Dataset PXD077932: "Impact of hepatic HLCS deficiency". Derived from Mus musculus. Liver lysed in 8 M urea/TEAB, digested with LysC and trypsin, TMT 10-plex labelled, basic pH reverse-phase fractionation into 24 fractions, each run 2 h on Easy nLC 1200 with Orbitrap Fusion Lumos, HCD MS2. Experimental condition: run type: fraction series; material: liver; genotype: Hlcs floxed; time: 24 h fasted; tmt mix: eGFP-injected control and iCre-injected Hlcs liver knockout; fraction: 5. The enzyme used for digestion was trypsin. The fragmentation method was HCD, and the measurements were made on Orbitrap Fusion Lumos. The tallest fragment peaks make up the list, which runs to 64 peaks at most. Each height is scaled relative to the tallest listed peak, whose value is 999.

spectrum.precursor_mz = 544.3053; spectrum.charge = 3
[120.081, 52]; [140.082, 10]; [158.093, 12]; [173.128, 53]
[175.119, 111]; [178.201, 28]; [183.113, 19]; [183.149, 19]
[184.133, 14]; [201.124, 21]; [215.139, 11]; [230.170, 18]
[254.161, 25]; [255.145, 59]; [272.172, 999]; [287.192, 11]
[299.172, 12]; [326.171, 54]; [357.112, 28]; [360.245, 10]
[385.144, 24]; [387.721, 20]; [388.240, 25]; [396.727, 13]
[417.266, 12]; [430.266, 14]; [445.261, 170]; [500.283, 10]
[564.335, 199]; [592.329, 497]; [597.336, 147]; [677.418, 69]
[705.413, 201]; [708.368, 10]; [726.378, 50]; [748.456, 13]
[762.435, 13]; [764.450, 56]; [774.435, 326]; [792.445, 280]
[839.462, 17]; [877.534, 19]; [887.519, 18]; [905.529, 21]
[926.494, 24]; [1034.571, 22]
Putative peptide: (+229.16)-GTGFLSIEPLDPR [high]
PTMs: a TMT 6/10/11-plex tag on the N-terminus
Formula: C71[13C]4H120N17[15N]O22
Calculated mass: 1629.8929 Da
Error: +0.7 ppm
Share of listed intensity explained: 95%
Cleavages seen: 11 of 12
Neutral mass: 1629.894 Da
Assignments: {"y1+": 175.12, "y2+": 272.17, "y4+": 500.28, "y5+": 597.34, "y5++": 299.17, "y6+": 726.38, "y7+": 839.46, "y8+": 926.49, "b1+": 287.19, "b2+": 388.24, "b3+": 445.26, "b4+": 592.33, "b5+": 705.41, "b6+": 792.45, "b7+": 905.53, "b8+": 1034.57, "y1-NH3+": 158.09, "y2-H2O+": 254.16, "y2-NH3+": 255.15, "y6-H2O+": 708.37, "b6-H2O+": 774.44, "b7-H2O+": 887.52, "a2+": 360.25, "a3+": 417.27, "a4+": 564.34, "a5+": 677.42, "a6+": 764.45, "a7+": 877.53, "int LS-CO": 173.13, "int LS-H2O": 183.11, "int LS": 201.12, "int PLD": 326.17, "immonium F": 120.08, "intact tag": 230.17}